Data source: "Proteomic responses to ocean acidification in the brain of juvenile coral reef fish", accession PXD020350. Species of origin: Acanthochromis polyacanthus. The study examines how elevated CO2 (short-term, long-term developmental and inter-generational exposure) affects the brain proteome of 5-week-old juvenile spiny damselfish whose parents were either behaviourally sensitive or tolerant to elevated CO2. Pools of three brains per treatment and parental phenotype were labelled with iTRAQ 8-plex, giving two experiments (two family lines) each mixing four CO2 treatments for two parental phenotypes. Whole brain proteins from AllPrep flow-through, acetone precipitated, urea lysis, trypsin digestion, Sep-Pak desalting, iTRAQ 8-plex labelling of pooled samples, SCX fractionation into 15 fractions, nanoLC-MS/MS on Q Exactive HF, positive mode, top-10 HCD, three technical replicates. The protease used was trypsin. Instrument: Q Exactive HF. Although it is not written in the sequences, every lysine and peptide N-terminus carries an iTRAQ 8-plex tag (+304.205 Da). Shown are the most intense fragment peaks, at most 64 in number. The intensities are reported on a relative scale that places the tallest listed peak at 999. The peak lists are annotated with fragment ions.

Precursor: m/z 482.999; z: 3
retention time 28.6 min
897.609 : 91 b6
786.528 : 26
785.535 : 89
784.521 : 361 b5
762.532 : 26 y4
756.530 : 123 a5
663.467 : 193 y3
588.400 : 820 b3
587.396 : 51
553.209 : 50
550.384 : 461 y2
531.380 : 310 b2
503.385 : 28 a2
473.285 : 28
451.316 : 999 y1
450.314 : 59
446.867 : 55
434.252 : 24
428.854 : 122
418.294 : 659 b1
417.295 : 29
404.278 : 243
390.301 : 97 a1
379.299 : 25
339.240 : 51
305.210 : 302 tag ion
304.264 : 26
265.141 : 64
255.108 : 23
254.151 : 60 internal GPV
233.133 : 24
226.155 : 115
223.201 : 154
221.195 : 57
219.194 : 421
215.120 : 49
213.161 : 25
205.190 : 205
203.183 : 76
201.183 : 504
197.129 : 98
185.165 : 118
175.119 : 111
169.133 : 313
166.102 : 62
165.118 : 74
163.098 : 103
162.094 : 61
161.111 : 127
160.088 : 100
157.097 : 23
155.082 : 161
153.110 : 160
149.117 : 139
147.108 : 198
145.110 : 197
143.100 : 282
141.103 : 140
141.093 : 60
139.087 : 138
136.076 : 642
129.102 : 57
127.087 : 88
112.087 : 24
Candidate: LIGPVLVK 0.99
Chemical formula: C55[13C]14H123N15[15N]2O15
Explained intensity: 43%
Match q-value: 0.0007
Measured neutral mass: 1445.975 Da